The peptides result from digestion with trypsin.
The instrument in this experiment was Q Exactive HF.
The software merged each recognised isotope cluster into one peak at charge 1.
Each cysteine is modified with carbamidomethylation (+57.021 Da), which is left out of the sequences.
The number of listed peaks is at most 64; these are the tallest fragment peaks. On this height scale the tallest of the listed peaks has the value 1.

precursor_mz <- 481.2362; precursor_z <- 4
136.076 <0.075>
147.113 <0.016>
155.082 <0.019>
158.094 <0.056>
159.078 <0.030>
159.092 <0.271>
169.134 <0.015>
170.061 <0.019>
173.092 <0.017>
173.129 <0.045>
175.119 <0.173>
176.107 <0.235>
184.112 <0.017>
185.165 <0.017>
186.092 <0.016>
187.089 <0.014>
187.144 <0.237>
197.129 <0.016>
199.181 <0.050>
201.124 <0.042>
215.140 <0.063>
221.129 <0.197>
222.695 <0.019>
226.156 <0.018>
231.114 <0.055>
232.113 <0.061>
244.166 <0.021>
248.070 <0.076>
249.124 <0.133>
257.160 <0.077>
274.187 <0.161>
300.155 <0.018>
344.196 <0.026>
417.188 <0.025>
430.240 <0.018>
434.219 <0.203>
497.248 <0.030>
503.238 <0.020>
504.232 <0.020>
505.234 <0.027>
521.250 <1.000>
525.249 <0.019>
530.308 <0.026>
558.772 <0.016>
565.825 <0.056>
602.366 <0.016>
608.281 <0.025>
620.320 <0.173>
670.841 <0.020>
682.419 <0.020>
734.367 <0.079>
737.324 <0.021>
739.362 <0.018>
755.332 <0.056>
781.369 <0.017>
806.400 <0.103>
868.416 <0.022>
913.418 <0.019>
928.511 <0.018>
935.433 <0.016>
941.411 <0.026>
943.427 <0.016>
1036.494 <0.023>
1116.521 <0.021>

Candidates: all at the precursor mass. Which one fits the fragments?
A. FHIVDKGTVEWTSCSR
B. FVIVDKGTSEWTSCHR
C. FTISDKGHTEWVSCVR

Which one? C, FTISDKGHTEWVSCVR. b and y ion matches: 1 for A, 1 for B and 10 for C.

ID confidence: very strong, 99%
Annotation: y1 (175.12) | y2 (274.19) | y3 (434.22) | y4 (521.25) | y5 (620.32) | y6 (806.40) | y7 (935.43) | y8 (1036.49) | b2 (249.12) | b10^2 (558.77) | y1-NH3 (158.09) | y2-NH3 (257.16) | y3-NH3 (417.19) | y4-H2O (503.24) | b2-H2O (231.11) | b3-H2O (344.20) | a2 (221.13) | internal IS-CO (173.13) | internal TI-CO (187.14) | internal TI-H2O (197.13) | internal IS (201.12) | internal TI (215.14) | internal SC (248.07) | immonium W (159.09)